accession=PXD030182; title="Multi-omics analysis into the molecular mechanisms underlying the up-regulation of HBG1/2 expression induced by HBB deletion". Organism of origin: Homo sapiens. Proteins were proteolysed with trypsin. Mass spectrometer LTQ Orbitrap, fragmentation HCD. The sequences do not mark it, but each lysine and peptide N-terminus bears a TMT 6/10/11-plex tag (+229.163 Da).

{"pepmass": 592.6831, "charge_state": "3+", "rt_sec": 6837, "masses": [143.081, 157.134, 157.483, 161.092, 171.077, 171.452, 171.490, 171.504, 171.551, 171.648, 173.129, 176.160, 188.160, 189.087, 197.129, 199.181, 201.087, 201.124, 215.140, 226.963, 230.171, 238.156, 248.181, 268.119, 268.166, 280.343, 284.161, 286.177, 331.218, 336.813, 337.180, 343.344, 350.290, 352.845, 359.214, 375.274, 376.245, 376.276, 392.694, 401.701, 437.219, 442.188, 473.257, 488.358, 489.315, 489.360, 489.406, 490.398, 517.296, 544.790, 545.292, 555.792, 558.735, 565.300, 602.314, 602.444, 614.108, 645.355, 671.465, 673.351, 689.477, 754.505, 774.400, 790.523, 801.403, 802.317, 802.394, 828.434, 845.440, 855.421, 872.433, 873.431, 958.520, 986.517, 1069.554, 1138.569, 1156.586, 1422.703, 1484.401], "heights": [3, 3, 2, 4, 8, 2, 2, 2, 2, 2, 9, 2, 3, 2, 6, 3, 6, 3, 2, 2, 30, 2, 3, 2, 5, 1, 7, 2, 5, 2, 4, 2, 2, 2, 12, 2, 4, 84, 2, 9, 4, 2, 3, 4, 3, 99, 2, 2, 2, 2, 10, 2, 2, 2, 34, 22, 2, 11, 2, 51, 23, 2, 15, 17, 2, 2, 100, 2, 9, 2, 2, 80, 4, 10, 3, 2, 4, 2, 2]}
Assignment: EWGAEALTSLIK
Estimated confidence: 0.99
Modified residues: only the fixed ones
Precursor error: +2.2 ppm
Share of listed intensity explained: 86%
Cleavages seen: 11 of 11
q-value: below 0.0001
From protein: Protein MON2 homolog (MON2, Q7Z3U7)
Location: 833-844
Organism: Homo sapiens
Order not shown by the fragments: none
Annotated peaks:
161.09	int. TS-CO
171.08	int. TS-H2O
173.13	int. SL-CO
189.09	int. TS
197.13	int. LT-H2O
201.09	int. AE
201.12	int. SL
215.14	int. LT
230.17	whole tag
268.17	int. ALT-H2O
286.18	int. ALT
331.22	a1
359.21	b1
376.28	y1
489.36	y2
517.30	a2
545.29	b2
602.31	b3
602.44	y3
645.36	a4
671.47	y4-H2O
673.35	b4
689.48	y4
774.40	a5
790.52	y5
802.39	b5
845.44	a6
855.42	b6-H2O
873.43	b6
958.52	a7
986.52	b7
1069.55	b8-H2O
1156.59	b9-H2O